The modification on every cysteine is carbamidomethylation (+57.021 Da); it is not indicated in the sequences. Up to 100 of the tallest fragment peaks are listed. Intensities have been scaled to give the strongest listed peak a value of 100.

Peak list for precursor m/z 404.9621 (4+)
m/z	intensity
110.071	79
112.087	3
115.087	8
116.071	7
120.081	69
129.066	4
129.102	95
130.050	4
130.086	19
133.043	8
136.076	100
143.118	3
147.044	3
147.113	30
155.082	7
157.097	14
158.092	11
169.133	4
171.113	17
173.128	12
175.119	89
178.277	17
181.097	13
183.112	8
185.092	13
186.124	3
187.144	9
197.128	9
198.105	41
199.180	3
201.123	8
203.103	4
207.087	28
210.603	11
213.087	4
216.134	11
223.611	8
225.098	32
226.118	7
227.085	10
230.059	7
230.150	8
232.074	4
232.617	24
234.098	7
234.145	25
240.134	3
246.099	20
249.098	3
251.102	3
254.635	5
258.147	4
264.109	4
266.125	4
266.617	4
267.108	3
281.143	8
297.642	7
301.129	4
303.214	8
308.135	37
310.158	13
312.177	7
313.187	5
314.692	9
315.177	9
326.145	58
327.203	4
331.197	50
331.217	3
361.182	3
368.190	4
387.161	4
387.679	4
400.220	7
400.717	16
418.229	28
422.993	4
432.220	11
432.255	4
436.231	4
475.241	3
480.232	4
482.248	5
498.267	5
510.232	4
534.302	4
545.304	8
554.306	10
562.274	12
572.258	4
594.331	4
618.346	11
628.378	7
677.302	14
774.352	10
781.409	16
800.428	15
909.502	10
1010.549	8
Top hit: HSTPSPTKYSLSPSK
Estimated confidence: almost certain, 99%
Also possible: -
Modified residues: none; Chemical formula: C71H113N19O24; Error: -0.8 ppm; Matched intensity: 52%; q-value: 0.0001; Measured neutral mass: 1615.819 Da; Residues whose order the peaks leave open: H1-S2, P4-S5, S10-L11
Peak labels: 147.113 y1, 234.145 y2, 331.197 y3, 418.229 y4, 618.346 y6, 781.409 y7, 909.502 y8, 1010.549 y9, 554.306 y10²⁺, 225.098 b2, 326.145 b3, 510.232 b5, 129.102 y1-H2O, 130.086 y1-NH3, 216.134 y2-H2O, 313.187 y3-H2O, 157.097 y3-H2O²⁺, 400.220 y4-H2O, 545.304 y10-H2O²⁺, 207.087 b2-H2O, 308.135 b3-H2O, 173.128 internal SL-CO, 183.112 internal SL-H2O, 185.092 internal PS, 201.123 internal SL, 230.150 internal TK, 251.102 internal YS, 327.203 internal PTK, 110.071 Imm-H, 136.076 Imm-Y

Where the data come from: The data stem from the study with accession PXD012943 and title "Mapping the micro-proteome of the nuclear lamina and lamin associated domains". The sample is from Mus musculus. Proximity labelling (BioID with BioSITe peptide enrichment) in mouse fibroblasts maps proteins at the nuclear lamina and lamin-associated domains (LADs). Cells expressing BirA-m6A-tracer with DD-Dam-LMNB1 were grown with or without shield-1 ligand, and compared with LAP2β-BioID and BirA-m6A-tracer-only controls. Enzyme: trypsin. Spectra were acquired by HCD fragmentation; the instrument was LTQ Orbitrap.